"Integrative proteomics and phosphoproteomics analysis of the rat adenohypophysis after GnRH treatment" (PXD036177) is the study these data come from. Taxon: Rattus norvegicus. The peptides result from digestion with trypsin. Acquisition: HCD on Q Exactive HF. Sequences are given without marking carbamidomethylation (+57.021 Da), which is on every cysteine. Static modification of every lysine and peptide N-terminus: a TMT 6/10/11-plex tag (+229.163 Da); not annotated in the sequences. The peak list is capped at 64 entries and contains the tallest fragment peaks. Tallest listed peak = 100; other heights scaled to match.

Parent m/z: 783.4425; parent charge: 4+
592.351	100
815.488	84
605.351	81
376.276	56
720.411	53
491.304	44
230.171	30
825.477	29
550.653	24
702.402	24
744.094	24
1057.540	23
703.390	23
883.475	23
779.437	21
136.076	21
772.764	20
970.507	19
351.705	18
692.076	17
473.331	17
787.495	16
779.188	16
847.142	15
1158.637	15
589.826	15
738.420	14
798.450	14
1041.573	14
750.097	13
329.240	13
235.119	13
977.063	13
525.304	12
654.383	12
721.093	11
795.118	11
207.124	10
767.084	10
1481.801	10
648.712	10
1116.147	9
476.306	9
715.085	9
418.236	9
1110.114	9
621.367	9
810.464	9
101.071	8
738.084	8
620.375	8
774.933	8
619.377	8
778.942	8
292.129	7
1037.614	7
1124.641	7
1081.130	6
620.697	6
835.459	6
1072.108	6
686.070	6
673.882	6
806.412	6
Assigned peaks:
y1 376.276
y2 491.304
y3 592.351
y4 720.411
y5 883.475
y6 970.507
y7 1057.540
y11 1481.801
y13^2+ 977.063
y14^2+ 1041.573
y15^2+ 1110.114
y16^2+ 1158.637
y16^3+ 772.764
y17^3+ 810.464
b1 329.240
b2 476.306
b3 605.351
b4 702.402
b5 815.488
b7^2+ 525.304
b8^2+ 589.826
b10^2+ 825.477
b10^3+ 550.653
b12^3+ 620.697
b13^3+ 654.383
b14^2+ 1037.614
b14^3+ 692.076
b15^2+ 1081.130
b15^3+ 721.093
b16^2+ 1124.641
b16^3+ 750.097
b18^3+ 847.142
y4-NH3 703.390
y4-H2O^2+ 351.705
a5 787.495
prec-H2O^4+ 778.942
prec-NH3^4+ 779.188
internal-PH-CO 207.124
internal-PH 235.119
internal-YQ 292.129
internal-PHENK 835.459
imm Q 101.071
imm Y 136.076
cleaved tag 230.171
prec-NH3^4+ iso1 779.437
Hits: {"VFEPLPHENKPLTLSSYQTDK": "99%"}
Modifications: only the fixed ones
Calculated mass: 3129.7319 Da
Precursor error: +2.9 ppm
Intensity explained: 84%
Bond coverage: 18 of 20
Source protein: Cystatin-B (Cstb, P01041)
Protein positions: 69-89
Taxon: Rattus norvegicus